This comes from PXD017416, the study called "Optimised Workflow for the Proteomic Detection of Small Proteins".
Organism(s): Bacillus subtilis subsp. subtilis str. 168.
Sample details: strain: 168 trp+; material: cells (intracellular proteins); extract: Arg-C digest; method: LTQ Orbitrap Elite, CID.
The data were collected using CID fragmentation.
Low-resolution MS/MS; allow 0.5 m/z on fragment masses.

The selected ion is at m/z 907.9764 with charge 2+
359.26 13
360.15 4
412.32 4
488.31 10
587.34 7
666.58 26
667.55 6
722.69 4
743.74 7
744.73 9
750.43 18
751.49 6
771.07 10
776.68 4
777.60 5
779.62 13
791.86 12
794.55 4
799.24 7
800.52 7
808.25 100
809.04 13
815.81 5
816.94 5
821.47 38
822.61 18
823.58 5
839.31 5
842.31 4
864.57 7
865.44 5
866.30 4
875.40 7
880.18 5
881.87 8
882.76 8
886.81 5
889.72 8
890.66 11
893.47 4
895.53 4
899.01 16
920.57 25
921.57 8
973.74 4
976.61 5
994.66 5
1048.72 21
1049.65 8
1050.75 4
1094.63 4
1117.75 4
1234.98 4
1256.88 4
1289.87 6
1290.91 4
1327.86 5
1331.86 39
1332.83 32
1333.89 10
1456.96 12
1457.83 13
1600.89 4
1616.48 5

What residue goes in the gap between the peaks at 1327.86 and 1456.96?
The two peaks differ by 129.10; this matches glutamate (E), residue mass 129.04.

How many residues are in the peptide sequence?
16 amino acid residues.

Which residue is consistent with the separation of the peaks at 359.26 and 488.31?
The peaks are 129.05 apart, matching glutamate (E) with residue mass 129.04.

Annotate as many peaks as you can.
359.26	y3
360.15	y3 iso1
488.31	y4
587.34	y5
666.58	y11²⁺
750.43	y6
751.49	y6 iso1
779.62	y13²⁺
808.25	y14²⁺
821.47	y7
822.61	y7 iso1
864.57	y15²⁺
895.53	b8
899.01	precursor-H2O²⁺
920.57	y8
921.57	y8 iso1
976.61	b9-H2O
994.66	b9
1048.72	y9
1049.65	y9 iso1
1327.86	b12
1331.86	y11
1332.83	y11 iso1
1456.96	b13
1457.83	b13 iso1

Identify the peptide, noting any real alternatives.
SIGPEPWKVAYVEPSR
Confidence: secure

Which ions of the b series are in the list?
b8, b9, b12 and b13.

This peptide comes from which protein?
Glycine--tRNA ligase alpha subunit (glyQ, P54380), residues 42 to 57.

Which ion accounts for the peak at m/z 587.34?
Ion: y5. m/z: 587.34. Corresponds to the last 5 residues (VEPSR), charge 1+.